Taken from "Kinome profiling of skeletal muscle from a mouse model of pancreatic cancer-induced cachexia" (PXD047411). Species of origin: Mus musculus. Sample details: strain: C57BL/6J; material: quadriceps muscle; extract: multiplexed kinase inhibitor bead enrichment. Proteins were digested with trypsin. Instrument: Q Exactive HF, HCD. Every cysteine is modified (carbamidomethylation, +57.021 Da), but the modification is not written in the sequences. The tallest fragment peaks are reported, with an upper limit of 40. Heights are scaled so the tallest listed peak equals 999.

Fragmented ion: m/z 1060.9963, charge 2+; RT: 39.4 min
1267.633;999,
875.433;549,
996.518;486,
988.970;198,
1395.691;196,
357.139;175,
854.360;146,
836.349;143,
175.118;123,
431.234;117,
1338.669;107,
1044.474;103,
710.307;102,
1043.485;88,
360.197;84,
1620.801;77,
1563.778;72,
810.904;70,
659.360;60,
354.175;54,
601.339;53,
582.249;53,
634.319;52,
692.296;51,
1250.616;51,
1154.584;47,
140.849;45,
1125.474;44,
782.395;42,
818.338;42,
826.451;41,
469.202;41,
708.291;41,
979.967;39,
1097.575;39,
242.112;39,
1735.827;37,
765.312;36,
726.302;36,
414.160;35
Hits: {"GSP[Oxidation]GADGPAGSPGTP[Oxidation]GPQGIAGQR": "tentative, 60%"}
Neutral mass: 2119.978 Da
Annotation: 996.52 (y10); 988.97 (y22^2); 1395.69 (y15); 357.14 (internal-P[Oxidation]GAD); 175.12 (y1); 431.23 (y4); 1338.67 (y14); 360.20 (y3); 1620.80 (y18); 1563.78 (y17); 810.90 (y18^2); 601.34 (y6); 1154.58 (y12); 1125.47 (b14); 782.40 (y17^2); 826.45 (y8); 708.29 (b9-H2O); 979.97 (y22-H2O^2); 242.11 (internal-P[Oxidation]GA); 1735.83 (y19); 765.31 (b10-H2O); 726.30 (b9); 414.16 (internal-P[Oxidation]GADG)